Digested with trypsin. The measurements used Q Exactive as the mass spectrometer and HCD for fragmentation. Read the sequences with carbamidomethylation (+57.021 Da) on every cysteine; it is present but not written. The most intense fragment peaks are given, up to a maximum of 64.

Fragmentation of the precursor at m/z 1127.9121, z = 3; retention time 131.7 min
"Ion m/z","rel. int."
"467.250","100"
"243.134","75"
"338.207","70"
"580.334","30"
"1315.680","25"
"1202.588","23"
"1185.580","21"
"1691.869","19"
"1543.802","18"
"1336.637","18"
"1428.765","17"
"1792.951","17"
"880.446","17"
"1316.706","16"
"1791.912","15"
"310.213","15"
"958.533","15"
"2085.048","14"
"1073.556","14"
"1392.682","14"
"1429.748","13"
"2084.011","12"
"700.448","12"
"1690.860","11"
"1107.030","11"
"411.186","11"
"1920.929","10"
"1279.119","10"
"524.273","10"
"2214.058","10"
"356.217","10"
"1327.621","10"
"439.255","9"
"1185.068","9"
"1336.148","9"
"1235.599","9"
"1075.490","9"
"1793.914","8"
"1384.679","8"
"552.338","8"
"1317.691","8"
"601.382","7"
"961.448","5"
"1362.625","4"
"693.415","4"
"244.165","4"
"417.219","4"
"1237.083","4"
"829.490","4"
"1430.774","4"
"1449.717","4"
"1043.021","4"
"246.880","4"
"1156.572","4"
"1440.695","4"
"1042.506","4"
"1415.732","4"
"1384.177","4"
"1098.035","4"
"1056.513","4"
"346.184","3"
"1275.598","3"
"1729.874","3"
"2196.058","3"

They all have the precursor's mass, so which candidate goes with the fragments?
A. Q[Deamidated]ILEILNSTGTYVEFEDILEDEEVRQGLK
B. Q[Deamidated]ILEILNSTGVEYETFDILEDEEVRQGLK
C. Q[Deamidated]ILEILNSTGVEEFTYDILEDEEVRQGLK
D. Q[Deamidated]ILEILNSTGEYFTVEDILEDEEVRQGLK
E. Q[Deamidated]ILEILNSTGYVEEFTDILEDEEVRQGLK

(B)
Tally of matched b and y ions: 17 for A, 23 for B, 20 for C, 17 for D and 19 for E.

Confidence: probable
Fragment matches:
243.134 b2
338.207 b3-H2O
356.217 b3
467.250 b4-H2O
580.334 b5-H2O
601.382 y5
693.415 b6-H2O
700.448 y6
829.490 y7
958.533 y8
1042.506 y17 2+
1056.513 y9-NH3
1073.556 y9
1098.035 y18-H2O 2+
1107.030 y18 2+
1156.572 y19 2+
1185.068 y20 2+
1185.580 y10-NH3
1202.588 y10
1235.599 y21 2+
1279.119 y22 2+
1315.680 y11
1327.621 y23-NH3 2+
1336.148 y23 2+
1384.177 y24-NH3 2+
1384.679 y24-NH3 2+ isotope
1392.682 y24 2+
1428.765 y12
1440.695 y25-NH3 2+
1543.802 y13
1690.860 y14
1691.869 y14 isotope
1791.912 y15
1920.929 y16
2084.011 y17
2196.058 y18-NH3